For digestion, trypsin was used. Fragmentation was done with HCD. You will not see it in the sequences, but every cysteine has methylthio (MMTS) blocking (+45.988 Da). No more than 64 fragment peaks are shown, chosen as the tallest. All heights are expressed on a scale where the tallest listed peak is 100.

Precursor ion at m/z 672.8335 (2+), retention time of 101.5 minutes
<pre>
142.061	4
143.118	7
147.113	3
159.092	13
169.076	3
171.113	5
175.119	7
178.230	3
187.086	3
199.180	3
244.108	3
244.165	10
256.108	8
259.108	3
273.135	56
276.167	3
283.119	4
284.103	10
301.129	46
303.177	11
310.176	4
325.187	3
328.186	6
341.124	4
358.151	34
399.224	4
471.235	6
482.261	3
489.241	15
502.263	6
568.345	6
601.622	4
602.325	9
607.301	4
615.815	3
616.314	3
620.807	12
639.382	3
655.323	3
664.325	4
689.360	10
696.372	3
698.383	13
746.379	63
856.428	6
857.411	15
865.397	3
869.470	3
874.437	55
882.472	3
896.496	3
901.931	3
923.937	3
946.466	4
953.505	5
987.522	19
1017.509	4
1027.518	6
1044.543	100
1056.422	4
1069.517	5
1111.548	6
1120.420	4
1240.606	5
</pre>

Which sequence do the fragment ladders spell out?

The neutral mass calculated from the precursor m/z 672.8335 and charge 2+ is 1343.652 Da.

The y series goes from the C-terminus, and its starting value is water plus a proton (19.018):
y1 175.119: +156.101 = R
y2 303.177: +128.058 = Q
y ion 489.241: +186.064 = possibly W, or A + D, or E + G (order not shown)
y ion 602.325: +113.084 = L/I
y ion 689.360: +87.035 = S
y ion 746.379: +57.019 = G
y ion 874.437: +128.058 = Q
y ion 987.522: +113.085 = L/I
y ion 1044.543: +57.021 = G
What remains between the final y ion and the whole peptide (MH+)? 300.12 = possibly H + Y, or N + W (order not shown)

Beginning at a proton (1.007), read the b ions from the N-terminus:
b2 301.129: +300.122 = possibly H + Y, or N + W (order not shown)
b3 358.151: +57.022 = G
b4 471.235: +113.084 = L/I
b ion 856.428: +385.193 = a gap that this step does not resolve

These steps get as far as (300.122 Da)GLQGSL(186.064 Da)QR, leaving the gaps open. L is written for L/I.

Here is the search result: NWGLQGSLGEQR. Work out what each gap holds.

NW accounts for the 300.122 gap (calc. 300.122).
GE accounts for the 186.064 gap (calc. 186.064).
The whole peptide comes to 1343.658 Da, against 1343.652 measured.

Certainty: secure
What each peak is:
| m/z | ion |
|---|---|
| 1044.543 | y10 |
| 746.379 | y7 |
| 273.135 | a2 |
| 874.437 | y8 |
| 301.129 | b2 |
| 358.151 | b3 |
| 987.522 | y9 |
| 489.241 | y4 |
| 857.411 | y8-NH3 |
| 159.092 | imm W |
| 303.177 | y2 |
| 284.103 | b2-NH3 |
| 689.360 | y6 |
| 602.325 | y5 |
| 175.119 | y1 |
| 143.118 | internal GL-CO |
| 471.235 | b4 |
| 856.428 | b8 |
| 1027.518 | y10-NH3 |
| 171.113 | internal GL |
| 341.124 | b3-NH3 |
| 283.119 | b2-H2O |
| 664.325 | precursor-NH3++ |
| 607.301 | y11-NH3++ |
| 244.108 | internal WG |
| 616.314 | y11++ M+1 |
| 615.815 | y11++ |